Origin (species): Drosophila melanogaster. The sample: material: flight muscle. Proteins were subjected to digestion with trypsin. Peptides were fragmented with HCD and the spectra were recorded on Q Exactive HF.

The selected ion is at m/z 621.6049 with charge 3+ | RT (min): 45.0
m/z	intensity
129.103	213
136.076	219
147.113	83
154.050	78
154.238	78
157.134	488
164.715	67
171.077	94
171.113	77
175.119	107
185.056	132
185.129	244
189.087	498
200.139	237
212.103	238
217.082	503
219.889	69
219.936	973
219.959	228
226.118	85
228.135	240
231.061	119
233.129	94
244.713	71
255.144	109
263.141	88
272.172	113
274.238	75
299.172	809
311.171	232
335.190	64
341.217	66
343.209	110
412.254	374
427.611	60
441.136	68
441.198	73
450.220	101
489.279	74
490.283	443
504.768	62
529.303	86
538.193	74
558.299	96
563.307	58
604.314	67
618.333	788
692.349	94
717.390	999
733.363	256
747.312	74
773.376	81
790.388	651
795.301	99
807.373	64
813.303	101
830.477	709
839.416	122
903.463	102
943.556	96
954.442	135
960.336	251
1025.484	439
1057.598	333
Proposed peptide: DDSEHTQM(+15.99)IGDGAFAPR 99%
Calculated monoisotopic mass: 1861.7901 Da | Precursor mass error: +1.5 ppm | Matched intensity: 19% | From protein: LD44267p (Dmel\CG1105, Q9VI53) | Residues: 390-406 | Protein's organism: Drosophila melanogaster | Neutral mass: 1861.793 Da | Residues the ladder does not order: S3-Q7, G12-F14
Fragment matches:
129.103	213	?
136.076	219	?
147.113	83	?
154.050	78	?
154.238	78	?
157.134	488	?
164.715	67	?
171.077	94	?
171.113	77	?
175.119	107	y1
185.056	132	?
185.129	244	?
189.087	498	?
200.139	237	?
212.103	238	?
217.082	503	?
219.889	69	?
219.936	973	?
219.959	228	?
226.118	85	?
228.135	240	?
231.061	119	b2
233.129	94	?
244.713	71	?
255.144	109	y2-NH3
263.141	88	?
272.172	113	y2
274.238	75	?
299.172	809	?
311.171	232	?
335.190	64	?
341.217	66	?
343.209	110	y3
412.254	374	?
427.611	60	?
441.136	68	?
441.198	73	?
450.220	101	?
489.279	74	?
490.283	443	?
504.768	62	?
529.303	86	?
538.193	74	?
558.299	96	?
563.307	58	?
604.314	67	?
618.333	788	y6
692.349	94	?
717.390	999	?
733.363	256	y7
747.312	74	?
773.376	81	?
790.388	651	y8
795.301	99	?
807.373	64	?
813.303	101	b7
830.477	709	?
839.416	122	?
903.463	102	y9
943.556	96	?
954.442	135	?
960.336	251	b8
1025.484	439	?
1057.598	333	?